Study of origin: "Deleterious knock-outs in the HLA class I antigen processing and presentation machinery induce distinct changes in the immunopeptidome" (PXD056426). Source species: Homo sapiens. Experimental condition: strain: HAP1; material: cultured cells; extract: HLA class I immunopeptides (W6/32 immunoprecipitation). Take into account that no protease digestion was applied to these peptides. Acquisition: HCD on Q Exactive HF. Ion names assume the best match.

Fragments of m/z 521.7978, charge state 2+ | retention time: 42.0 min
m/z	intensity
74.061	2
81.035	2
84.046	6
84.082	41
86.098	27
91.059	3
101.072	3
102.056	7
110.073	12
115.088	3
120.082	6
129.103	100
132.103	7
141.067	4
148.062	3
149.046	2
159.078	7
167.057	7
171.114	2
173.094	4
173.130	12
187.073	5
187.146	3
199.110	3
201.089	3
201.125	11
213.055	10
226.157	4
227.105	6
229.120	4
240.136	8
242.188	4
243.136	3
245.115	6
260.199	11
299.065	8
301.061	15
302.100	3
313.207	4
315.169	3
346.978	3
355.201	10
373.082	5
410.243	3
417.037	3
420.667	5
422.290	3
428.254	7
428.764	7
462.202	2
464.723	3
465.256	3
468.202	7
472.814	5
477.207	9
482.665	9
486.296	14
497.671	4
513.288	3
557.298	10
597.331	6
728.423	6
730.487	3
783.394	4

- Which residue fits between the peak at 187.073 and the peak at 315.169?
  The peaks are 128.096 apart, matching lysine (K) with residue mass 128.095.

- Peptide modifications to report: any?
  No, none to report.

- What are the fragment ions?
  132.103 y1 +L
260.199 y2 +K
486.296 y4 +PE
728.423 y6 +LE
428.764 y7^2+ +K
187.073 b2 +GE
315.169 b3 +K
428.254 b4 +L
557.298 b5 +E
783.394 b7 +PE
242.188 y2-H2O
597.331 y5-H2O
410.243 b4-H2O
159.078 a2
513.288 parent-NH3^2+
355.201 internal PEK
84.046 Imm-E-H2O
84.082 Imm-K-NH3
86.098 Imm-L/I
102.056 Imm-E

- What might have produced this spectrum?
  GEKLEPEKL
Confidence: near certain

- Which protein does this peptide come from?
  Activity-dependent neuroprotector homeobox protein 2 (ADNP2, Q6IQ32), residues 724 to 732.

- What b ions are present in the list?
  b2, b3, b4, b5 and b7.